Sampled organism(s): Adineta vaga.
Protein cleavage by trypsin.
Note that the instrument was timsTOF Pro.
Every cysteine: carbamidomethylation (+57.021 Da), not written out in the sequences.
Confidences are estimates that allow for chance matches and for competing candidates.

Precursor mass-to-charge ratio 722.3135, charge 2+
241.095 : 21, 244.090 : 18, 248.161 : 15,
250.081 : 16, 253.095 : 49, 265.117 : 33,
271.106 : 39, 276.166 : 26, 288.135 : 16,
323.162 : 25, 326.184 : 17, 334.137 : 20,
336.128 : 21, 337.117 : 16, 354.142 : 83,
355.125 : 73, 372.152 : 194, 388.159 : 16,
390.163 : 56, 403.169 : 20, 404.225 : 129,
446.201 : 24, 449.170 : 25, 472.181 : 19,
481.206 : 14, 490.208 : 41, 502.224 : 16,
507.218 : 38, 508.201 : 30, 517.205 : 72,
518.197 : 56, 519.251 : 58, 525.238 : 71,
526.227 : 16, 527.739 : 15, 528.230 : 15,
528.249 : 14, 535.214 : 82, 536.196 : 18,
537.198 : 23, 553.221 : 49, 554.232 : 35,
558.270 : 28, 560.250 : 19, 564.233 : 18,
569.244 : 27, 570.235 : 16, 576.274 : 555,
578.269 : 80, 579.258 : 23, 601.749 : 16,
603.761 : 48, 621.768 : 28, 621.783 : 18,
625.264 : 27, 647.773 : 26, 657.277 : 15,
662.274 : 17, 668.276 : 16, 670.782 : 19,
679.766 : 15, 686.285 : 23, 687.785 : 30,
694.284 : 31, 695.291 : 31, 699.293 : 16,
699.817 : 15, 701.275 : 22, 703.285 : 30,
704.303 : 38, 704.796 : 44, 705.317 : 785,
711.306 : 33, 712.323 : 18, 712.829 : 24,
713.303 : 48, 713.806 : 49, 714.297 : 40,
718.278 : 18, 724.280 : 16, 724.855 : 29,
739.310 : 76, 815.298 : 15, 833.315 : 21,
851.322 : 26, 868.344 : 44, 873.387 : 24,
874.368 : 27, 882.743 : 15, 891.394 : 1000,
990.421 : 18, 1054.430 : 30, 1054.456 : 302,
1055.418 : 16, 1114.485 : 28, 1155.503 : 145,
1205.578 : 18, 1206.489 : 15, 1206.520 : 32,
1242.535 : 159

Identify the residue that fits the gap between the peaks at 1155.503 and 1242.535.
Gap 87.032: serine (S), residue mass 87.032.

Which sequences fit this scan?
NSSTYWEGDQTR (99%)

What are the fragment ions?
internal DQ	244.090
internal TY	265.117
b3-H2O+	271.106
y2+	276.166
b4-H2O+	372.152
b4+	390.163
y3+	404.225
y7++	446.201
y4-NH3+	502.224
y4+	519.251
y8++	527.739
b5-H2O+	535.214
b5-NH3+	536.196
b5+	553.221
y9-H2O++	569.244
y5+	576.274
y10++	621.768
y6+	705.317
a6+	711.306
precursor-H2O++	713.303
precursor-H2O++ iso1	713.806
b6+	739.310
b7-NH3+	851.322
b7+	868.344
y7-H2O+	873.387
y7-NH3+	874.368
y7+	891.394
y8+	1054.456
y9+	1155.503
y10+	1242.535

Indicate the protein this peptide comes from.
threonine--tRNA ligase (XAT740_LOCUS24591, A0A814XQF4, Adineta ricciae), residues 890 to 901; it is shared, with other genes numbering 6.

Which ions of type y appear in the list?
y2, y3, y4, y5, y6, y7, y8, y9 and y10.

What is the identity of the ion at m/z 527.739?
Ion y8++ is the peak at m/z 527.739: the last 8 residues (YWEGDQTR), charge 2+.

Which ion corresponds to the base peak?
The ion at m/z 891.394 is y7+, corresponding to the last 7 residues (WEGDQTR), charge 1+.